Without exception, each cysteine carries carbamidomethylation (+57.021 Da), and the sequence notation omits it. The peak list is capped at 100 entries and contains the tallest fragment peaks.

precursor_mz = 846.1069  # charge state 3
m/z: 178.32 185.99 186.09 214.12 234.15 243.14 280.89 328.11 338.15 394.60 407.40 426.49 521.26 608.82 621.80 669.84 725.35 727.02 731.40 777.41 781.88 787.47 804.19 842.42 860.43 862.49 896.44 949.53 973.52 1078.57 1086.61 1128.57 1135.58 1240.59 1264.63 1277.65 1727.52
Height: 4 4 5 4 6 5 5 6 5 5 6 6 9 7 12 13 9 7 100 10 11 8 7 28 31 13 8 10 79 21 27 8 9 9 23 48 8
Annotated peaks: 234.15 [y2]; 521.26 [y5]; 731.40 [y7]; 860.43 [y8]; 973.52 [y9]; 1086.61 [y10]; 862.49 [b8]; 949.53 [b9]; 1078.57 [b10]; 1135.58 [b11]; 1264.63 [b12]; 725.35 [b14 2+]; 842.42 [y8-H2O]; 186.09 [internal GQ]; 214.12 [internal NV]; 243.14 [internal LE]
Best hit: NPPLRNVASEGEGQILEPIGTESK with an M+1 precursor - 0.90
Calculated monoisotopic mass: 2534.2976 Da
Intensity explained: 66%
Protein's organism: Homo sapiens
Observed mass: 2535.299 Da (M+1 peak)

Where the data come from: Sample: Homo sapiens. Recorded for this sample: strain: U2OS; treatment: hydroxyurea; time: 2 h; extract: His10-SUMO-2 conjugate purification (denaturing). The digestion used trypsin. Precursors were fragmented using HCD.